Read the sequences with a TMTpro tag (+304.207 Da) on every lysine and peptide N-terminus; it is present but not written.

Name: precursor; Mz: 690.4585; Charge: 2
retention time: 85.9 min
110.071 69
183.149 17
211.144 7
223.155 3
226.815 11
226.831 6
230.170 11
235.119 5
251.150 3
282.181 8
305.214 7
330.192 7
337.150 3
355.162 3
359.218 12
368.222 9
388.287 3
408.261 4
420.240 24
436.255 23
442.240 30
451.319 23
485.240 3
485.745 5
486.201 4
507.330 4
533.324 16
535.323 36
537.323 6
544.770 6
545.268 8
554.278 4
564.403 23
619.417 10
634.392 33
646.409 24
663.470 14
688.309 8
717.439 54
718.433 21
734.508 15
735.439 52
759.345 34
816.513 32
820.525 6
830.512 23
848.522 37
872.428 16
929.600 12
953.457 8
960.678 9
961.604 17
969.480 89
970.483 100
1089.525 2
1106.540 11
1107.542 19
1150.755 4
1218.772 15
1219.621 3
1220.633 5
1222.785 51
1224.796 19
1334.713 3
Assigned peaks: y1+ +K at 451.319, y2+ +L at 564.403, y3+ +V at 663.470, y4+ +A at 734.508, y6+ +LL at 960.678, b1+ +D at 420.240, b2+ +L at 533.324, b3+ +L at 646.409, b4+ +A at 717.439, b5+ +V at 816.513, b6+ +L at 929.600, tag ion at 305.214
Plausible peptides:
1) DLLAVLK (confidence 98%)
Modified residues: only the fixed ones
Calculated monoisotopic mass: 1378.9045 Da
Error: -1.5 ppm
Bonds covered: 6 of 6
Source protein: EF-hand domain-containing protein (Bd2414, Q6MKH7)
Residues: 638-644
Order taken from the database: none

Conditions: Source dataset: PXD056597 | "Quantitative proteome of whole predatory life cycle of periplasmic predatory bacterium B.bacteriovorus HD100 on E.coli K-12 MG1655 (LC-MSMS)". The sample analysed here came from Bdellovibrio bacteriovorus HD100. Sample conditions: strain: HD100 and K-12 MG1655; material: cell pellet; genotype: wild type; medium: Ca/HEPES buffer. Enzymatic digestion was performed using trypsin. Acquisition instrument: Orbitrap Fusion Lumos.